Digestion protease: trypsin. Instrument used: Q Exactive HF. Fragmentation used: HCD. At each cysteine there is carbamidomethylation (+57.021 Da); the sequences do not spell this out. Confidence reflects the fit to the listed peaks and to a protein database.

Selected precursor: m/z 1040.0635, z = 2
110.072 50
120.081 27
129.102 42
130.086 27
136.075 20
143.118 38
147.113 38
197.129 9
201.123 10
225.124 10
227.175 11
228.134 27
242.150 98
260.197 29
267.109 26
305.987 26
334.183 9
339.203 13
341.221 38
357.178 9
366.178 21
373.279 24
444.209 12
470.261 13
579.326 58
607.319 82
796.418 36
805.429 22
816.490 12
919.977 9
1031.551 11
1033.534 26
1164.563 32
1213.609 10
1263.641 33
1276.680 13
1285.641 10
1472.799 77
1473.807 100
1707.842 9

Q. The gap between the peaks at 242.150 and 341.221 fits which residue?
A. With a residue mass of 99.068, valine (V) matches the gap of 99.071.

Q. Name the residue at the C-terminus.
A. Lysine, symbol K.

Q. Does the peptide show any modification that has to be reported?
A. No, nothing to report.

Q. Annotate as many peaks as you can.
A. 147.113 [y1], 260.197 [y2], 373.279 [y3], 816.490 [y7], 1276.680 [y11], 1472.799 [y13], 805.429 [y14++], 242.150 [b2], 341.221 [b3], 470.261 [b4], 607.319 [b5], 1033.534 [b9], 1164.563 [b10], 1263.641 [b11], 796.418 [b14++], 129.102 [y1-H2O], 130.086 [y1-NH3], 225.124 [b2-NH3], 579.326 [a5], 1031.551 [precursor-NH3++], 197.129 [int. PV], 201.123 [int. VT], 227.175 [int. LI], 228.134 [int. QV], 267.109 [int. EH], 357.178 [int. QVE], 366.178 [int. VEH], 444.209 [int. TNLD], 110.072 [immonium H], 1473.807 [y13 isotope]

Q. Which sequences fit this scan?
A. IQVEHPVTEMVTNLDLIK
Confidence: near certain, 99%

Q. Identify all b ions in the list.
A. b2, b3, b4, b5, b9, b10, b11 and b14.